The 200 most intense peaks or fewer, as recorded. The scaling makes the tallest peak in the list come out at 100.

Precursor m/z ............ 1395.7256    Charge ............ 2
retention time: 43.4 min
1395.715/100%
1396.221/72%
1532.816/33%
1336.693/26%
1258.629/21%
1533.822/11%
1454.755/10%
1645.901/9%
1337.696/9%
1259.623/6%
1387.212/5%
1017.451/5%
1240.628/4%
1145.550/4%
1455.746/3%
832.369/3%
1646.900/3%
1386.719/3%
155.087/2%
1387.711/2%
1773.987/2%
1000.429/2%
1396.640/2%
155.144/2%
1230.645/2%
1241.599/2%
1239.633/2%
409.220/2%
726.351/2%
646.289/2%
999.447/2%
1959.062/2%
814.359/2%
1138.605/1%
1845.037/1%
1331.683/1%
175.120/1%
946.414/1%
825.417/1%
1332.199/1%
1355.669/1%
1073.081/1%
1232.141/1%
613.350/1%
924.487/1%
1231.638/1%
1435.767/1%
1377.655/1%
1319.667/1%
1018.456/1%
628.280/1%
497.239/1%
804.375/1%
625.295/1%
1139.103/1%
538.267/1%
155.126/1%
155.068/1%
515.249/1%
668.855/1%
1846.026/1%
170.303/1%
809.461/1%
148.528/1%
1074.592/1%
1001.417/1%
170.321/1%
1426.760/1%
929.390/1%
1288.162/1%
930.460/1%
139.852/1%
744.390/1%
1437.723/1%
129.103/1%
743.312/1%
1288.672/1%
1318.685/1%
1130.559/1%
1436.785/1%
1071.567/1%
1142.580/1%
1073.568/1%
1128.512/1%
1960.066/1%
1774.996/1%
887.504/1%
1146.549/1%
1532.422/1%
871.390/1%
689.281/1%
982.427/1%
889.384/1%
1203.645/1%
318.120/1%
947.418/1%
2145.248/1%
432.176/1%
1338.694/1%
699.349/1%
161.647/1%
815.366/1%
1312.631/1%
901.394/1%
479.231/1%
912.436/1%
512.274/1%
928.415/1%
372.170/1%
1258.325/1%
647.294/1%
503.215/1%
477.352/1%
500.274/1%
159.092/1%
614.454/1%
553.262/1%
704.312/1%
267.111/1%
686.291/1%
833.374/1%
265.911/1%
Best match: GASLGEMWNAKLPVPPAFVVTSEAYR
Match confidence: firm, 99%
Chemical formula: C128H196N32O36S | Theoretical neutral mass: 2789.4211 Da | Matched intensity: 90% | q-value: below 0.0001 | Source protein: Phosphoenolpyruvate synthase (ppsA, Q6LY97) | Position in protein: 22-47 | Taxon: Methanococcus maripaludis | Order not shown by the fragments: G1-A2, L4-E6, A24-Y25
Peaks accounted for:
159.092 → imm. W
175.120 → y1
372.170 → int(WNA)
409.220 → y3
497.239 → b6-H2O
515.249 → b6
538.267 → y4
625.295 → y5
628.280 → b7-H2O
646.289 → b7
647.294 → b7 isotope
726.351 → y6
804.375 → a8
814.359 → b8-H2O
815.366 → b8-H2O isotope
825.417 → y7
832.369 → b8
833.374 → b8 isotope
887.504 → y16++
924.487 → y8
928.415 → b9-H2O
929.390 → b9-NH3
946.414 → b9
947.418 → b9 isotope
999.447 → b10-H2O
1000.429 → b10-NH3
1017.451 → b10
1018.456 → b10 isotope
1071.567 → y9
1073.081 → y19++
1074.592 → b21-H2O++
1128.512 → b11-NH3
1138.605 → y20++
1139.103 → y20++ isotope
1142.580 → y10
1145.550 → b11
1146.549 → b11 isotope
1239.633 → y11
1240.628 → b12-H2O
1241.599 → b12-NH3
1258.629 → b12
1259.623 → b12 isotope
1288.162 → y23++
1288.672 → y23++ isotope
1318.685 → y12-H2O
1319.667 → y12-NH3
1331.683 → y24++
1336.693 → y12
1337.696 → y12 isotope
1338.694 → y12 2nd isotope
1355.669 → b13
1386.719 → precursor-H2O++
1387.212 → precursor-NH3++
1387.711 → precursor-NH3++ isotope
1395.715 → precursor++
1396.221 → precursor++ isotope
1426.760 → a14
1435.767 → y13
1437.723 → b14-NH3
1454.755 → b14
1532.816 → y14
1533.822 → y14 isotope
1645.901 → y15
1646.900 → y15 isotope
1773.987 → y16
1774.996 → y16 isotope
1845.037 → y17
1846.026 → y17 isotope
1959.062 → y18
1960.066 → y18 isotope

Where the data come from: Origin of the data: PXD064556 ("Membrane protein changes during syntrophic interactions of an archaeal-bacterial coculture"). Species in the dataset: Nitratidesulfovibrio vulgaris str. Hildenborough and Methanococcus maripaludis S2. Sample details: treatment: monoculture; material: whole cells; medium: CCMA medium, anaerobic, 37 °C; time: stationary phase. Digestion was done with trypsin. Instrument used: Orbitrap Exploris 480. Fragmentation used: HCD.